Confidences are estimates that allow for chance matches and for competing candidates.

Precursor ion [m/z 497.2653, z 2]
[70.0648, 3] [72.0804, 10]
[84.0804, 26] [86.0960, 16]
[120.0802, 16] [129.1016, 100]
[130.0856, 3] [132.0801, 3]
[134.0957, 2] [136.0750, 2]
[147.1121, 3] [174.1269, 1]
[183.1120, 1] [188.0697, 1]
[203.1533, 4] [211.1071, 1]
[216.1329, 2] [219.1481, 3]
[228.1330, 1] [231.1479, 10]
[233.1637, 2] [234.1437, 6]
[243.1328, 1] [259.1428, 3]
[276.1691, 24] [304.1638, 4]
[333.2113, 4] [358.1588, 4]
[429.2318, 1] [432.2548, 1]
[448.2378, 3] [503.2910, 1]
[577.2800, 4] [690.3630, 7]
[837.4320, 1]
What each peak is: 129.1016 is a1 | 84.0804 is immonium K-NH3 | 276.1691 is a2 | 86.0960 is immonium L/I | 120.0802 is immonium F | 72.0804 is immonium V | 690.3630 is y6 | 234.1437 is y2 | 304.1638 is b2 | 577.2800 is y5 | 333.2113 is y3 | 358.1588 is int. IED | 147.1121 is y1 | 448.2378 is y4 | 130.0856 is y1-NH3 | 216.1329 is y2-H2O | 837.4320 is y7 | 243.1328 is int. IE
Hits: {"(cam)-VFIEDVSK": "strong, 90%"}
Chemical formula: C45H72N10O15; Monoisotopic mass: 992.5179 Da; Error: -1.8 ppm; Matched intensity: 85%; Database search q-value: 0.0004

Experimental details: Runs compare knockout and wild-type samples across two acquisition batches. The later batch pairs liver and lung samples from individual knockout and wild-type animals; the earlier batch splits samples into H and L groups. Protease for the digest: trypsin. The method of fragmentation was HCD.